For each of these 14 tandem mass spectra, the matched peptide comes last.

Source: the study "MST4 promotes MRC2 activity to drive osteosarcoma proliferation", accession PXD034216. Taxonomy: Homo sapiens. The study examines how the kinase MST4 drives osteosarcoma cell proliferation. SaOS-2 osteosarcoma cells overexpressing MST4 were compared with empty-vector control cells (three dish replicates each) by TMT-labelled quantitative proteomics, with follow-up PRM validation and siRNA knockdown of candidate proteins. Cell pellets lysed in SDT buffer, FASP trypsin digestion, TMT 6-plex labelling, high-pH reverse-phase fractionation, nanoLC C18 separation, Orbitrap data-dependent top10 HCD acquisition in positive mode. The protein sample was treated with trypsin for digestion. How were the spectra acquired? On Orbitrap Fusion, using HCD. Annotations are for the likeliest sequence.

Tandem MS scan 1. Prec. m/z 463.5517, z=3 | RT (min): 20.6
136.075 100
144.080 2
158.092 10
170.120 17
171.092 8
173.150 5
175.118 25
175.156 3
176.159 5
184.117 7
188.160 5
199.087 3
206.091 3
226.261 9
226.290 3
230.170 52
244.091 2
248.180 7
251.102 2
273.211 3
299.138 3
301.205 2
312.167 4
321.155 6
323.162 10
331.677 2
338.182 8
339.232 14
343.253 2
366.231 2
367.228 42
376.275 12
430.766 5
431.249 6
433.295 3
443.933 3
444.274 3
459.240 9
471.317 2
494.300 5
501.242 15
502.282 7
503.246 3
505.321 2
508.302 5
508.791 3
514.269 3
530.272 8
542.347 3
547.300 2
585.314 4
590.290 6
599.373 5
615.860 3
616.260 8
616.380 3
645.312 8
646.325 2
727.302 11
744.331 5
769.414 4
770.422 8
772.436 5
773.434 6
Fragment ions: imm(Y) 136.075, y1-NH3 158.092, y1 175.118, b1 2+ 184.117, tag ion 230.170, DQ internal 244.091, y2-NH3 321.155, b3 2+ 323.162, y2 338.182, a1 339.232, b1 367.228, y3 501.242, b3 645.312, y5-NH3 727.302, y5 744.331
First choice: [TMT6plex]-HYDQDYYR
ID confidence: good
Alternatives: -

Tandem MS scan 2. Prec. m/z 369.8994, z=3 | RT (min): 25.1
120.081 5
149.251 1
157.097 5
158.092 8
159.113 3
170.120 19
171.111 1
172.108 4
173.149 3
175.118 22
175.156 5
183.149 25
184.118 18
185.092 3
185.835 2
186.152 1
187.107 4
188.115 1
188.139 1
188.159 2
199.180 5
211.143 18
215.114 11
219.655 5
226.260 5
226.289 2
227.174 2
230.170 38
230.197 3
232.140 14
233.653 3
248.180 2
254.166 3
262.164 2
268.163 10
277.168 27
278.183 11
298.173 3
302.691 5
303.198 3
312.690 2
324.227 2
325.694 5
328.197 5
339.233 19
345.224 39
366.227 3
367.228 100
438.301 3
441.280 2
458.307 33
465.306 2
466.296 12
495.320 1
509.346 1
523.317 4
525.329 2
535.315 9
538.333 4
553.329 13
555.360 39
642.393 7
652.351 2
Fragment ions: SP-CO internal 157.097, y1-NH3 158.092, VS-CO internal 159.113, IG internal 171.111, y1 175.118, PL-CO internal 183.149, b1 2+ 184.118, SP internal 185.092, VS internal 187.107, LI-CO internal 199.180, PL internal 211.143, y2-NH3 215.114, LI internal 227.174, tag ion 230.170, y2 232.140, b2 2+ 233.653, b3-H2O 2+ 268.163, b3 2+ 277.168, y5 2+ 278.183, SPL internal 298.173, PLI internal 324.227, b4 2+ 325.694, y3-NH3 328.197, a1 339.233, y3 345.224, b1 367.228, a2 438.301, y4-NH3 441.280, y4 458.307, b2 466.296, a3 525.329, b3-H2O 535.315, y5-NH3 538.333, b3 553.329, y5 555.360, y6 642.393
First choice: [TMT6plex]-HVSPLIGR
ID confidence: firm
Alternatives: -

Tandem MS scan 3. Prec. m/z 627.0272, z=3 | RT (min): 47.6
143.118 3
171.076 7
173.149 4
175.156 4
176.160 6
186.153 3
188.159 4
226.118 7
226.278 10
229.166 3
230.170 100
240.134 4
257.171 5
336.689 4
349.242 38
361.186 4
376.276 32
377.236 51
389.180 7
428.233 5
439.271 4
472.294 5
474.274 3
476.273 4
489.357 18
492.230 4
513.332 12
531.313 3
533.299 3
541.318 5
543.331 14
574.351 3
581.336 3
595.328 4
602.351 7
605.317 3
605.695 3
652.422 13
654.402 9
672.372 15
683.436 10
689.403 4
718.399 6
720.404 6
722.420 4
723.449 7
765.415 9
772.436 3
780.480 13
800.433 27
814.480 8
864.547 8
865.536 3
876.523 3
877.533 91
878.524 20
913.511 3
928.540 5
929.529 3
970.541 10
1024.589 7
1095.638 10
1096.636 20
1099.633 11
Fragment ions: tag ion 230.170, y2 2+ 257.171, y1 376.276, b2-CH4SO 428.233, y6 2+ 476.273, b2 492.230, y2 513.332, b7 2+ 533.299, b3-CH4SO 541.318, y8 2+ 581.336, b3 605.317, parent-CH4SO 3+ 605.695, b4-CH4SO 654.402, y4 683.436, b4 718.399, y5 814.480, b6 928.540
First choice: [TMT6plex]-M[Oxidation]DLLPLHMGLHK[TMT6plex]
ID confidence: good
Alternatives: -

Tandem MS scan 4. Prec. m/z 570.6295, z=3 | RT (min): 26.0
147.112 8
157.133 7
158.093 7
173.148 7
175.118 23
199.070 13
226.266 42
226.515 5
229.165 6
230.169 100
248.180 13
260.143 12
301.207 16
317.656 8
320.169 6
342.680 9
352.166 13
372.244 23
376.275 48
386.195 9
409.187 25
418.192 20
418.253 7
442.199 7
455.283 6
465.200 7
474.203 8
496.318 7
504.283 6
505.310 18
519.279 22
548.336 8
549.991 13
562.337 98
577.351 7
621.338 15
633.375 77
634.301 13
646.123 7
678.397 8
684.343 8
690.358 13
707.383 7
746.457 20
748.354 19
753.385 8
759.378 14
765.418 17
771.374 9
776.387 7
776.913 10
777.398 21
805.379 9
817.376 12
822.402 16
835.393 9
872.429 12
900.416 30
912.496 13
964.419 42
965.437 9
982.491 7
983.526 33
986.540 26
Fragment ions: tag ion 230.169, b1 301.207, b2 372.244, y1 376.275, b3-CH4SO 455.283, y2 505.310, b3 519.279, y3 562.337, y4 633.375, b4 634.301, y5 746.457, b5 748.354, b6-H2O 817.376, b7 964.419
First choice: [TMT6plex]-AAM[Oxidation]DNSEIAGEK[TMT6plex]
ID confidence: firm
Alternatives: -

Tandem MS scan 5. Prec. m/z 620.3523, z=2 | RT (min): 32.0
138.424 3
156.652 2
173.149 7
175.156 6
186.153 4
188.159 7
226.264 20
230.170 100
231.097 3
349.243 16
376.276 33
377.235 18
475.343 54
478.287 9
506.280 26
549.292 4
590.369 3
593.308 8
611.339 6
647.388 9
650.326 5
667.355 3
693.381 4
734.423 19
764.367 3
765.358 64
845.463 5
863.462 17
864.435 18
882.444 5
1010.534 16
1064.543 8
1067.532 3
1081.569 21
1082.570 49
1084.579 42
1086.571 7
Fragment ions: tag ion 230.170, a1 349.243, y1 376.276, b1 377.235, y2 475.343, a2 478.287, b2 506.280, y3 590.369, b3 593.308, parent-H2O 2+ 611.339, y4 647.388, b4 650.326, y5 734.423, b5 765.358, y6-H2O 845.463, y6 863.462, b6 864.435
First choice: [TMT6plex]-FESGDVK[TMT6plex]
ID confidence: firm
Alternatives: -

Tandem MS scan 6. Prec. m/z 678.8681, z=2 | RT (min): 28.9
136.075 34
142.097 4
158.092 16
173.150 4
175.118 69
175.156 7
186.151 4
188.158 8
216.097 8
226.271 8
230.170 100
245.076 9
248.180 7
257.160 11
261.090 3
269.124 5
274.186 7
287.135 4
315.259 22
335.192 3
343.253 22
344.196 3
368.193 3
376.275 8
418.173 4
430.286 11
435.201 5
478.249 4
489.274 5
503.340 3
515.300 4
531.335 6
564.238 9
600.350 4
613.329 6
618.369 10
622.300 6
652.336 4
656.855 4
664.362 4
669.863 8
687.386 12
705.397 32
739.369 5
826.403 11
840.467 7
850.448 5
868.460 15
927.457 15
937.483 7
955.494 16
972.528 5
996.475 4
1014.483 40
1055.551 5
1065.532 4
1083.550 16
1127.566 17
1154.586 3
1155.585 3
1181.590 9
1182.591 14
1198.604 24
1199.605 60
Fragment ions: imm(Y) 136.075, y1-NH3 158.092, y1 175.118, SQ internal 216.097, tag ion 230.170, y2-NH3 257.160, y2 274.186, a1 315.259, b1 343.253, b2 430.286, y4 489.274, a3 503.340, b3 531.335, b4-H2O 600.350, b4 618.369, y5 652.336, parent-H2O 2+ 669.863, b5-H2O 687.386, b5 705.397, y6 739.369, y7 826.403, a6 840.467, b6-H2O 850.448, b6 868.460, y8 927.457, b7-H2O 937.483, b7 955.494, y9-H2O 996.475, y9 1014.483, a8 1055.551, b8-H2O 1065.532, b8 1083.550
First choice: [TMT6plex]-LSTSSYSQVR
ID confidence: firm
Alternatives: -

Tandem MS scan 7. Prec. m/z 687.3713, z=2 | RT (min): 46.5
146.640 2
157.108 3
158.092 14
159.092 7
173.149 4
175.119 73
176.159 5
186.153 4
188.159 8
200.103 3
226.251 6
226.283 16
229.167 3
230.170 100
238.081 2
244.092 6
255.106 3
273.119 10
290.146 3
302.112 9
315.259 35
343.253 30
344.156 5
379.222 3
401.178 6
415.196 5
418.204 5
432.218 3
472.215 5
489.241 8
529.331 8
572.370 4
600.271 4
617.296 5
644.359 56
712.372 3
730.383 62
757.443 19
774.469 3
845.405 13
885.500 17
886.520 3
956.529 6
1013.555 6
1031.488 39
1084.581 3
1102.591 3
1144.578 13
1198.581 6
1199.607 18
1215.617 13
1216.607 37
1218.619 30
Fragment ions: y1-H2O 157.108, y1-NH3 158.092, imm(W) 159.092, y1 175.119, QA internal 200.103, tag ion 230.170, GAD internal 244.092, y2-NH3 273.119, y2 290.146, WD internal 302.112, a1 315.259, b1 343.253, y3-NH3 344.156, y4-NH3 401.178, WDL internal 415.196, y4 418.204, y5-NH3 472.215, y5 489.241, b2 529.331, y6-NH3 600.271, y6 617.296, b3 644.359, y7-H2O 712.372, y7 730.383, b4 757.443, y8 845.405, b5 885.500, b6 956.529, b7 1013.555, y9 1031.488
First choice: [TMT6plex]-IWDLQAGADR
ID confidence: firm
Alternatives: -

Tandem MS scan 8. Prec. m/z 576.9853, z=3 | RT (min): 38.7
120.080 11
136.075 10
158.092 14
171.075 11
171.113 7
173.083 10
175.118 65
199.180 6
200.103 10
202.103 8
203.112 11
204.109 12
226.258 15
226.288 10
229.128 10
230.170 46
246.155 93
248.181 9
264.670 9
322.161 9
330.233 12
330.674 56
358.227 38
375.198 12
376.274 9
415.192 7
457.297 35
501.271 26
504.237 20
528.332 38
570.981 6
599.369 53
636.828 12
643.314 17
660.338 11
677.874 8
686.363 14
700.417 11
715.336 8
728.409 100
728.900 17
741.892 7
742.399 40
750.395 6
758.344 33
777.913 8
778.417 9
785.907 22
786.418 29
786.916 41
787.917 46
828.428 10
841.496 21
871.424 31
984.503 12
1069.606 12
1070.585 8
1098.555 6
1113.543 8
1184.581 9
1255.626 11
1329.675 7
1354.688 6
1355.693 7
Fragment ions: y1-NH3 158.092, VA internal 171.113, y1 175.118, y2-NH3 229.128, tag ion 230.170, y2 246.155, y5-NH3 2+ 322.161, a1 330.233, y5 2+ 330.674, b1 358.227, y3 375.198, REE internal 415.192, b2 457.297, y8 2+ 501.271, y4 504.237, b3 528.332, parent-H2O 3+ 570.981, b4 599.369, y11 2+ 636.828, y5-NH3 643.314, y5 660.338, b10 2+ 677.874, y12 2+ 686.363, a5 700.417, b5 728.409, b11 2+ 742.399, y6-NH3 758.344, b12 2+ 777.913, b12 2+ 13C 778.417, b6 841.496, y7-NH3 871.424, y8-NH3 984.503, b8 1069.606, y9-NH3 1113.543, y10-NH3 1184.581, y11-NH3 1255.626, y12-NH3 1354.688, y12-NH3 13C 1355.693
First choice: [TMT6plex]-QVAAELLDREEAR
ID confidence: firm
Alternatives: -

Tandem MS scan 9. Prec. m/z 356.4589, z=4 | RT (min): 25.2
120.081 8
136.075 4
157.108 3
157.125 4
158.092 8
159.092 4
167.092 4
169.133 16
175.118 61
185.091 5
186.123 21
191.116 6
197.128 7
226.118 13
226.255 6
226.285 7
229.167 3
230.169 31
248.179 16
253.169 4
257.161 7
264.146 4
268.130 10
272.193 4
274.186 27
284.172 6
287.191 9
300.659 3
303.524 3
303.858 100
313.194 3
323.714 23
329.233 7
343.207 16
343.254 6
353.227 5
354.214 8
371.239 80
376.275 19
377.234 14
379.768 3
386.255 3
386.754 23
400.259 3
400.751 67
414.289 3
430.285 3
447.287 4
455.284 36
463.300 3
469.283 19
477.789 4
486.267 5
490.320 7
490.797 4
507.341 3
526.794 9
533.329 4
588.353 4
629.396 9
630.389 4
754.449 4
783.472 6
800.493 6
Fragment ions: imm(F) 120.081, y1-H2O 157.108, y1-NH3 158.092, PV-CO internal 169.133, y1 175.118, y3 2+ 186.123, PV internal 197.128, tag ion 230.169, y2-NH3 257.161, y2 274.186, b3 2+ 323.714, y3-H2O 353.227, y3-NH3 354.214, y3 371.239, b1 377.234, b5 2+ 400.751, b6 2+ 469.283, y4 486.267, b2 490.320, b7 2+ 526.794, b3-NH3 629.396, b5-NH3 783.472, b5 800.493
First choice: [TMT6plex]-FLRPGHDPVR
ID confidence: firm
Alternatives: -

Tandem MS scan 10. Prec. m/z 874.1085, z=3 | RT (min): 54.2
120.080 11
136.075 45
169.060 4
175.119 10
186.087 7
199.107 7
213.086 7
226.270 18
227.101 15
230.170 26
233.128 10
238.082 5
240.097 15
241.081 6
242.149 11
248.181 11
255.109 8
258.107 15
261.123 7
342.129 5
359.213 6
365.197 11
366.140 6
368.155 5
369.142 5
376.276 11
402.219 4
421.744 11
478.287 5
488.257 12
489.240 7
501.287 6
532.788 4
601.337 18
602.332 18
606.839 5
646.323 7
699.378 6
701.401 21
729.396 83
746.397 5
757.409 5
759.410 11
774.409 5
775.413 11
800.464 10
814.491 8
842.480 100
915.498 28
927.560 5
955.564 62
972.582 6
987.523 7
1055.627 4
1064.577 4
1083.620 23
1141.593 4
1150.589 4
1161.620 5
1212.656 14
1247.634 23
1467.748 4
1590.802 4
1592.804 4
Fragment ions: imm(Y) 136.075, y1 175.119, tag ion 230.170, DPE internal 342.129, b3 501.287, b4 602.332, y6 646.323, b5 701.401, y7 759.410, b6 800.464, b7 915.498, y9 987.523, b9 1141.593, y10 1150.589, y11 1247.634
First choice: [TMT6plex]-AAETVVDPEMTPYLDIANQTGR
ID confidence: firm
Alternatives: -

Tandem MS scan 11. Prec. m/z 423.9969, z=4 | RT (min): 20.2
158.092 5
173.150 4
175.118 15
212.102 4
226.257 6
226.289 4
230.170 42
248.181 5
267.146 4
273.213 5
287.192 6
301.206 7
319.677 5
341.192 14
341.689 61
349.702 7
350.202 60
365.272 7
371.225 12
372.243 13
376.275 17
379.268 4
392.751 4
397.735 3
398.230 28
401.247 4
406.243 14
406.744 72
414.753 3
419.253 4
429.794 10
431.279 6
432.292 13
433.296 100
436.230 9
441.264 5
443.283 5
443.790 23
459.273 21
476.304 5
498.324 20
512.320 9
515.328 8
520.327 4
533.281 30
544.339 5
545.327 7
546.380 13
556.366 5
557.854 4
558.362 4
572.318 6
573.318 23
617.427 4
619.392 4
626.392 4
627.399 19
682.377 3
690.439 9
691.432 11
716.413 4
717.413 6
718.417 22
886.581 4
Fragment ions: y1-NH3 158.092, y1 175.118, tag ion 230.170, y4 2+ 267.146, b3 2+ 379.268, y3 436.230, b4 2+ 443.790, b5 2+ 512.320, y4 533.281, b4 886.581
First choice: [TMT6plex]-K[TMT6plex]GIEHHPNFR
ID confidence: good
Alternatives: -

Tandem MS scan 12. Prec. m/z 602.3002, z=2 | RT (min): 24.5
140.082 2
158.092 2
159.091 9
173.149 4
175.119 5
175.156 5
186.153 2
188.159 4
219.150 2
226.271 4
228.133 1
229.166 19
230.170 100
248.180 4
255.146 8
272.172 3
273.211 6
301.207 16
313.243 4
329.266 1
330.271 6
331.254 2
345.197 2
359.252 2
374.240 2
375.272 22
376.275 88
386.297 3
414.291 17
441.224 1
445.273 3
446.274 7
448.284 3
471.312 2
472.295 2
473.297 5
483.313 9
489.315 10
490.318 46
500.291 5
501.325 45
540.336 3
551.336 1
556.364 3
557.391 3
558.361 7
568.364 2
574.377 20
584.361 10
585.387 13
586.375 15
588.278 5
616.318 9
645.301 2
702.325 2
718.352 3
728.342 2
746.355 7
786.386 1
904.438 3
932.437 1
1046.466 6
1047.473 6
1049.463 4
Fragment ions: y1-NH3 158.092, imm(W) 159.091, y1 175.119, tag ion 230.170, y2-NH3 255.146, y2 272.172, y3-NH3 441.224, b3 588.278, y5 616.318, b4 645.301, a5 718.352, b5-H2O 728.342, b5 746.355, a6 904.438, b6 932.437
First choice: [TMT6plex]-NEDGTWPR
ID confidence: good
Alternatives: -

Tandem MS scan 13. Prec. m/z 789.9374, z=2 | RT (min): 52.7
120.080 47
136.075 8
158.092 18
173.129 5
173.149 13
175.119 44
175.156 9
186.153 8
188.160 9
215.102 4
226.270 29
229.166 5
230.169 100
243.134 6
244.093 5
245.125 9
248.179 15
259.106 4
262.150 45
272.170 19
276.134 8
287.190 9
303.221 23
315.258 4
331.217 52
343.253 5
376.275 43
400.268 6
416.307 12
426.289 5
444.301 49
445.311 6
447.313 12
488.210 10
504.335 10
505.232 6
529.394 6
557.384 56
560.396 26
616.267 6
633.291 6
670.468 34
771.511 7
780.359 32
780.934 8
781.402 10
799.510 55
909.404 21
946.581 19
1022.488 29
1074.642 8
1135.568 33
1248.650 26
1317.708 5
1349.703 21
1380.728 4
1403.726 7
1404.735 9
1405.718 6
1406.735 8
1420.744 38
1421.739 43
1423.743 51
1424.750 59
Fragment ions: imm(F) 120.080, y1-NH3 158.092, y1 175.119, tag ion 230.169, LE internal 243.134, NE internal 244.093, y2-NH3 245.125, y2 262.150, FQ internal 276.134, a1 303.221, b1 331.217, a2 416.307, b2-H2O 426.289, b2 444.301, y4-NH3 488.210, y4 505.232, a3 529.394, b3 557.384, y5-NH3 616.267, y5 633.291, b4 670.468, a5 771.511, y6 780.359, parent-H2O 2+ 780.934, b5 799.510, y7 909.404, b6 946.581, y8 1022.488, b7 1074.642, y9 1135.568, y10 1248.650, b9 1317.708
First choice: [TMT6plex]-TLLLEFQNESR
ID confidence: firm
Alternatives: -

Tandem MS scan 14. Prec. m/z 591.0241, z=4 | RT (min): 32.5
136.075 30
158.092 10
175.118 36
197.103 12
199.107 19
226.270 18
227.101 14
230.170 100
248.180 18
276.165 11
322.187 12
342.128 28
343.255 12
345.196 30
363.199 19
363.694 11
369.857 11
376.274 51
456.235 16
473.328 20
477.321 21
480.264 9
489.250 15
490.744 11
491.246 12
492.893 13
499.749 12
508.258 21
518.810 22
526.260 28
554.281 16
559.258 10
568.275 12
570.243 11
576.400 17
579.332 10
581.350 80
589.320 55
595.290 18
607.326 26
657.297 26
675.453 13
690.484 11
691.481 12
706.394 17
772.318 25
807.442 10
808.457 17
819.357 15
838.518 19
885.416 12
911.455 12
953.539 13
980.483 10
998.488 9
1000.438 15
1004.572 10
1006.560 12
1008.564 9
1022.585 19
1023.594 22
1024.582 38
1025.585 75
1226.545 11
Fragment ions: imm(Y) 136.075, y1-NH3 158.092, y1 175.118, tag ion 230.170, y2 276.165, PED internal 342.128, b1 343.255, y3 363.199, b4 2+ 363.694, b6 2+ 456.235, b7-H2O 2+ 490.744, b7-H2O 2+ 13C 491.246, b11 3+ 492.893, b7 2+ 499.749, y4-H2O 508.258, y4 526.260, b8 2+ 568.275, PEDID internal 570.243, b3 589.320, y5 657.297, y6 772.318, y7 885.416, b6 911.455, b7-H2O 980.483, b7 998.488, y8 1000.438, y10 1226.545
First choice: [TMT6plex]-LMDHGQSHPEDIDMYSTR
ID confidence: firm
Alternatives: -